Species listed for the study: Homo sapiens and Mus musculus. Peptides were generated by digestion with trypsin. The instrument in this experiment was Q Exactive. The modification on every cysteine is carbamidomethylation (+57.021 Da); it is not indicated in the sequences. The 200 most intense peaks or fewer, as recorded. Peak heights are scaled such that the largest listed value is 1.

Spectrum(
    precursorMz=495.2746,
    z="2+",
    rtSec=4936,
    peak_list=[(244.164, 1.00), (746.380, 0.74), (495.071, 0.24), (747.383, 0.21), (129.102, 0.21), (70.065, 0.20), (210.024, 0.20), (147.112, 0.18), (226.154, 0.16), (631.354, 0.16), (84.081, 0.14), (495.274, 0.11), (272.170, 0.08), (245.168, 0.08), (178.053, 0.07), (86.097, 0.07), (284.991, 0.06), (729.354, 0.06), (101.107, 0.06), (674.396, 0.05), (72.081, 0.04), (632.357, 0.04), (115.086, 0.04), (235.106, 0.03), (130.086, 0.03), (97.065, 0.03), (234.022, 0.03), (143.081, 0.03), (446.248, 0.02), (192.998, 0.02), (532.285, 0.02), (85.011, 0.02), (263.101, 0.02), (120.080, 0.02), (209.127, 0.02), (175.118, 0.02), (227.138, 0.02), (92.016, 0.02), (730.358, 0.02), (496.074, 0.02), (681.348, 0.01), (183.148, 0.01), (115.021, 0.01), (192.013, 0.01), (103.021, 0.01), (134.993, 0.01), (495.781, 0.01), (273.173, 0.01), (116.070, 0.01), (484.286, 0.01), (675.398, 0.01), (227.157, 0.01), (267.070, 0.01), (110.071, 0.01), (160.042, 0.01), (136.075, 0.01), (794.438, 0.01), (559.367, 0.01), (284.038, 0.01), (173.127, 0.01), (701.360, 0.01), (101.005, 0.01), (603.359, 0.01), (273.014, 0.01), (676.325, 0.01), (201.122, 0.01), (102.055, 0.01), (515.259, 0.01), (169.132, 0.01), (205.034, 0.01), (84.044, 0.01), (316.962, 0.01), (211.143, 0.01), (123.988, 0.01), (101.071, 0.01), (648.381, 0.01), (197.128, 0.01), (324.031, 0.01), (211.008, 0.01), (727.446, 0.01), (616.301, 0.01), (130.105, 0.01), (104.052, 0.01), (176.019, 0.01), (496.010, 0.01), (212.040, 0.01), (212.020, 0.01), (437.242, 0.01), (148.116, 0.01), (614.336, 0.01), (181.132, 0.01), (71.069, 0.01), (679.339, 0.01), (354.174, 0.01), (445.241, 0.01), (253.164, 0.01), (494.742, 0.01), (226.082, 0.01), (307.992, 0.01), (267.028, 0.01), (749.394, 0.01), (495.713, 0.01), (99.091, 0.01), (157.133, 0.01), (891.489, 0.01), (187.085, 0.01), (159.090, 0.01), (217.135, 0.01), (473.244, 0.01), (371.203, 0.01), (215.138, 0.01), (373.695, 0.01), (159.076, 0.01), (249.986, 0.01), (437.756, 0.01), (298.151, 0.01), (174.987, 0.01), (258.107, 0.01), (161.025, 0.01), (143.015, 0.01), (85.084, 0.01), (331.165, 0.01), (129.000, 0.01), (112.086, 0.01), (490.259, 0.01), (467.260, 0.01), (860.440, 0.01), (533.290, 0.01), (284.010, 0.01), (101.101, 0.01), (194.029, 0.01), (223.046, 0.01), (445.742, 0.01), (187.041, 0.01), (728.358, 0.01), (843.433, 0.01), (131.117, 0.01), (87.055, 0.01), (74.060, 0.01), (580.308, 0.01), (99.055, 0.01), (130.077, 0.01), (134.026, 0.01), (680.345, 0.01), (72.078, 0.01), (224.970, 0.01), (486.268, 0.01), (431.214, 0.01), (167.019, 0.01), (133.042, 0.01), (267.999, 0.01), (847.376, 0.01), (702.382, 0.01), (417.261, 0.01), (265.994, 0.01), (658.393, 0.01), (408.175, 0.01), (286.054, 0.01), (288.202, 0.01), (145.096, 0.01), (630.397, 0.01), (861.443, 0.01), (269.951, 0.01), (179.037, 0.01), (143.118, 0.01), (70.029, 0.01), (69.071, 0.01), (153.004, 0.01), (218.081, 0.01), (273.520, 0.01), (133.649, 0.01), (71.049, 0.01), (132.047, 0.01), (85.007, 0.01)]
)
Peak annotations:
147.112 y1
244.164 y2
727.446 y6
437.756 y7^2
263.101 b2
532.285 b4
631.354 b5
746.380 b6
373.695 b6^2
843.433 b7
129.102 y1-H2O
130.086 y1-NH3
226.154 y2-H2O
227.138 y2-NH3
515.259 b4-NH3
729.354 b6-NH3
235.106 a2
603.359 a5
486.268 parent-H2O^2
495.274 parent^2
371.203 int. RVD
417.261 int. FLR
484.286 int. LRVD
70.065 imm(P)
72.081 imm(V)
84.081 imm(K-NH3)
86.097 imm(L/I)
101.107 imm(K)
112.086 imm(R-NH3)
120.080 imm(F)
71.069 imm(P)+i
85.084 imm(K-NH3)+i
130.105 y1-H2O+i
148.116 y1+i
227.157 y2-H2O+i
245.168 y2+i
495.781 parent^2+i
533.290 b4+i
632.357 b5+i
730.358 b6-NH3+i
747.383 b6+i
Sequence: N(deam)FLRVDPK
Est. probability: 0.98
Other possibilities: none
Elemental formula: C45H72N12O13; Calculated monoisotopic mass: 988.5342 Da; Cleavages seen: 6 of 7; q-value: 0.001; Measured neutral mass: 988.535 Da; Order not shown by the fragments: L3-R4